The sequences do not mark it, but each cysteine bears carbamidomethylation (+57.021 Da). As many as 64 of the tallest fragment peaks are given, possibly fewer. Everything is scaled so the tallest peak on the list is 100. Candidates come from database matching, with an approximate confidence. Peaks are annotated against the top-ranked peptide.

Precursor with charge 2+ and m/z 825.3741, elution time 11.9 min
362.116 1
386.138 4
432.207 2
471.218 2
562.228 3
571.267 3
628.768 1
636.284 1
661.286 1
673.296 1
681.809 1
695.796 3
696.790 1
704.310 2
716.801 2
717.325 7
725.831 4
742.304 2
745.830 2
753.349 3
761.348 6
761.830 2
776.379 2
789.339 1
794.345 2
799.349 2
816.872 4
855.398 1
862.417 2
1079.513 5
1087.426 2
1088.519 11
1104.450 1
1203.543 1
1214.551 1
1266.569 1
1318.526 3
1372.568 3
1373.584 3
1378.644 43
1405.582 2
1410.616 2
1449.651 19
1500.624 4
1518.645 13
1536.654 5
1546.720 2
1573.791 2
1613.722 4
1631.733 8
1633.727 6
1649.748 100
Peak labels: 862.417 = y(7), 1088.519 = y(9) +PE, 1536.654 = y(13), 562.228 = b(5), 695.796 = b(12)++, 1518.645 = b(13) +Q, 716.801 = y(12)-NH3++, 1372.568 = b(12)-H2O, 1500.624 = b(13)-H2O, 1649.748 = parent
Candidate: LSSCNPETRDETQL, probability 0.99
Modifications: only the fixed ones; Elemental formula: C65H108N20O28S; Calculated monoisotopic mass: 1648.7363 Da; Precursor error: -1.6 ppm; Explained intensity: 47%; Backbone bonds with an ion: 5 of 13; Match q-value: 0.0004; Precursor neutral mass: 1648.734 Da; Order taken from the database: S2-N5, P6-E7, T8-T12

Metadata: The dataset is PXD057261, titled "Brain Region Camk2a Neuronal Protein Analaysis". Taxonomy: Mus musculus. Sample details: extract: BONCAT-labelled protein enrichment (DBCO beads). Protease: trypsin. Data were collected on timsTOF Pro.